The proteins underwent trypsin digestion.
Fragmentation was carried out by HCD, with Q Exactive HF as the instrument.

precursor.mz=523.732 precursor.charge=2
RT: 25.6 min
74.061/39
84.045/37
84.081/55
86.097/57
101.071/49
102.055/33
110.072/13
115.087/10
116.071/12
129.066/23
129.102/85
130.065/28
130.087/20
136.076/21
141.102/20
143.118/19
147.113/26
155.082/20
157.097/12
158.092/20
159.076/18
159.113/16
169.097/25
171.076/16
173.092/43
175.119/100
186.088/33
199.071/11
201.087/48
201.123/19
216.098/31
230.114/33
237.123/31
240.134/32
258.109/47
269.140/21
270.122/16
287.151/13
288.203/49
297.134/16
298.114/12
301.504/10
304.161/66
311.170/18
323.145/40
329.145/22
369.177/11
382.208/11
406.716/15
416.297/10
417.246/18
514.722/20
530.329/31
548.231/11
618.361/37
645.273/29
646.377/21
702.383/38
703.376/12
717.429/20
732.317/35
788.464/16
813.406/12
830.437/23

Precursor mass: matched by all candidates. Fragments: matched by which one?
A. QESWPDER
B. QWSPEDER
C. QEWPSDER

B, sequence QWSPEDER.

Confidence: 0.99
Fragment matches:
84.045	Imm-E-H2O
101.071	a1
102.055	Imm-E
158.092	y1-NH3
175.119	y1
287.151	a2
297.134	b2-H2O
304.161	y2
323.145	y5(2+)
514.722	precursor-H2O(2+)
548.231	y4
732.317	y6
Looks chimeric with: TNQGDIEIR [z=2] - b2 216.098, y2 288.203, y3 417.246, y4 530.329, y6 702.383, y7 830.437